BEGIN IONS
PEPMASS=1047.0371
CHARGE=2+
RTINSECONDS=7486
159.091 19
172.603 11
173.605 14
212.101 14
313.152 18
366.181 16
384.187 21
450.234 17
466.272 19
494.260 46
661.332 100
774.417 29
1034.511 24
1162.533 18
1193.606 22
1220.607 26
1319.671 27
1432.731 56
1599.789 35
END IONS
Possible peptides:
1. PPLGEPEGSLGWVLPNTAMK, 90%
Precursor mass error: -3.2 ppm
Bonds covered: 6 of 19
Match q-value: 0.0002
Observed mass: 2092.060 Da
Residues whose order the peaks leave open: P1-E5, P6-G11, P15-N16, T17-K20
Assignments: {"661.33": "y6", "1432.73": "b14", "494.26": "b5", "1599.79": "y15", "774.42": "y7", "1319.67": "b13", "1220.61": "b12", "1034.51": "b11", "384.19": "PNTA internal", "159.09": "imm(W)", "313.15": "PNT internal", "450.23": "y4", "212.10": "PN internal"}

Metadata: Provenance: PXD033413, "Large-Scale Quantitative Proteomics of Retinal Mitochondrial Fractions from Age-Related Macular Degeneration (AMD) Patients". organism=Homo sapiens. Sample details: material: retinal pigment epithelium, organelle-enriched fraction; clinical group: no AMD (Minnesota Grading System stage 1). Digestion of the proteins employed trypsin. Spectra were acquired on Orbitrap Fusion Lumos.